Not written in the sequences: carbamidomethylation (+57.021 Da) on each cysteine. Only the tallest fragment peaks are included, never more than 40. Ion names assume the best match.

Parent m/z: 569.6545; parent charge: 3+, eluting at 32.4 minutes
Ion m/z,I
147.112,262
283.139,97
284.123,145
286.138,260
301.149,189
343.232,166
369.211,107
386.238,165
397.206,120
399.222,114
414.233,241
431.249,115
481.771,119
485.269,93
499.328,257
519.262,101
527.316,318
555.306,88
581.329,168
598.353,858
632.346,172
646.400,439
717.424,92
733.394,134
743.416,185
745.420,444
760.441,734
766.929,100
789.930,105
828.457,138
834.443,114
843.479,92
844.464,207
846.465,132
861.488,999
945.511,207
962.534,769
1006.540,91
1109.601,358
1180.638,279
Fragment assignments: y1 = 147.112, y3 = 343.232, y4 = 499.328, y5 = 646.400, y6 = 760.441, y7 = 861.488, y7²⁺ = 431.249, y8 = 962.534, y8²⁺ = 481.771, y9 = 1109.601, y9²⁺ = 555.306, y10 = 1180.638, y14²⁺ = 789.930, b3 = 301.149, b4 = 414.233, b5 = 527.316, b6 = 598.353, b7 = 745.420, b8 = 846.465, y6-NH3 = 743.416, y7-H2O = 843.479, y7-NH3 = 844.464, y8-NH3 = 945.511, b3-H2O = 283.139, b3-NH3 = 284.123, b4-NH3 = 397.206, b6-NH3 = 581.329, b8-H2O = 828.457, a4 = 386.238, a7 = 717.424, int. GDI = 286.138, int. GDIL = 399.222, int. TNFR = 519.262
Peptide: KGDILAFTTNFRPVK - 99%
PTMs: none
Monoisotopic mass: 1705.9515 Da
Precursor error: -5.8 ppm
Matched intensity: 92%
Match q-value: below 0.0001
From protein: Prolyl 4-hydroxylase alpha subunit domain-containing protein (Fjoh_1574, A5FJL5)
Species: Flavobacterium johnsoniae
Neutral mass: 1705.942 Da

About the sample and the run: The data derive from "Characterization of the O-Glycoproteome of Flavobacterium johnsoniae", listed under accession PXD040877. The sample derives from Flavobacterium johnsoniae UW101. Proteins were subjected to digestion with trypsin. The mass spectrometer used for acquisition was Orbitrap Fusion Lumos.